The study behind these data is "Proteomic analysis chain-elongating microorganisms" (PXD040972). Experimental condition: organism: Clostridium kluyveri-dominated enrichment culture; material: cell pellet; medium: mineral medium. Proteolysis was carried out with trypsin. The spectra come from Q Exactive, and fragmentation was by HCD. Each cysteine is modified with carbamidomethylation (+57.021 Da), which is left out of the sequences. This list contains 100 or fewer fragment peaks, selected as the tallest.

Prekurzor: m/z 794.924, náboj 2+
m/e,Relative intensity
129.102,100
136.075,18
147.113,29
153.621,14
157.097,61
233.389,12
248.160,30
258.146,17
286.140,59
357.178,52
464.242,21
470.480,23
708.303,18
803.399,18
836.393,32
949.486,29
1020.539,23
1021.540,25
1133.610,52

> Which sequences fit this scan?
GVEAVLAIKEN[Deamidated]SETK
Assignment confidence: confident, 98%
Alternatives: none in contention

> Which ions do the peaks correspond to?
y(1) at 147.113 | y(2) at 248.160 | y(6) at 708.303 | y(7) at 836.393 | y(8) at 949.486 | y(10) at 1133.610 | b(2) at 157.097 | b(3) at 286.140 | b(4) at 357.178 | a(2) at 129.102 | a(3) at 258.146

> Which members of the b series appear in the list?
b2, b3 and b4.

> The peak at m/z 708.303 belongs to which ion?
m/z 708.303: y(6), the last 6 residues (ENSETK), charge 1+.